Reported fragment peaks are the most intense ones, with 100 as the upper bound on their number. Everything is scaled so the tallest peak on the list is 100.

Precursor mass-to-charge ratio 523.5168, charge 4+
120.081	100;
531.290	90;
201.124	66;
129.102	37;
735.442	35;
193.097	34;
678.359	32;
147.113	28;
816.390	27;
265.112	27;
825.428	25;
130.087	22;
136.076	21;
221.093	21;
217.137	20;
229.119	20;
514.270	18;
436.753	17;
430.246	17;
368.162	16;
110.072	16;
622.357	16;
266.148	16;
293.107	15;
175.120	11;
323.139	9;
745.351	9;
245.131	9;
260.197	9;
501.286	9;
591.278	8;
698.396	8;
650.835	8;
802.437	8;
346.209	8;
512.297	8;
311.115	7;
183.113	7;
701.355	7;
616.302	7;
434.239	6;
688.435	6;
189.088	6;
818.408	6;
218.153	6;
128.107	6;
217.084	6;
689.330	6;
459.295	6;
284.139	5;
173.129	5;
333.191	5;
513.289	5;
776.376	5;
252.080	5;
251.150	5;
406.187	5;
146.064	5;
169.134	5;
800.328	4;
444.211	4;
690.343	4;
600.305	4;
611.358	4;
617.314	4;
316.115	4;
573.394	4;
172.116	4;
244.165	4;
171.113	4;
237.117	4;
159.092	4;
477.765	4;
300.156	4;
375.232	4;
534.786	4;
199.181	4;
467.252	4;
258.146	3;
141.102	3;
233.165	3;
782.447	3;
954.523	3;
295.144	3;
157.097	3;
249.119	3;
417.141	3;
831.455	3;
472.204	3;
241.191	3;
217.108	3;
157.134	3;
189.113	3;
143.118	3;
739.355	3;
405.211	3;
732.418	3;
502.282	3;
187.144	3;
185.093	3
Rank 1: FKEGEVTTMNHEDLSLLK, probability 99%
Modifications: none
Mass error: +1.3 ppm
Matched intensity: 25%
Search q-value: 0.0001
Source protein: ATP-dependent RNA helicase SUPV3L1, mitochondrial (SUPV3L1, Q8IYB8)
Protein positions: 478-495
Order not fixed by the main ion series: F1-E3, G4-E5, H11-E12, L14-S15
Explained peaks:
y1	147.113
y2	260.197
y3++	187.144
y5	573.394
y6	688.435
y8	954.523
y8++	477.765
y9++	534.786
y10++	600.305
y11++	650.835
y12++	701.355
b3	405.211
b5	591.278
b6	690.343
y1-H2O	129.102
y1-NH3	130.087
int(EGE)	316.115
int(KEGE)	444.211
H immonium	110.072
F immonium	120.081
Another precursor seems to contribute: GYFFPTSAR, 2+, precursor 523.26. Ions: y1 175.120, b2 221.093, b3 368.162, y5 531.290, y6 678.359, y7 825.428

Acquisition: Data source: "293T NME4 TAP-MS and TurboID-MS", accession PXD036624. The sample is from Homo sapiens. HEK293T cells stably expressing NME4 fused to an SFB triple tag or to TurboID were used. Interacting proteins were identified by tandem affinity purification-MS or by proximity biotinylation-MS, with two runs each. Recorded for this sample: strain: HEK293T; material: cells; treatment: bait: NME4. enzyme=trypsin. These are HCD spectra acquired on Q Exactive HF.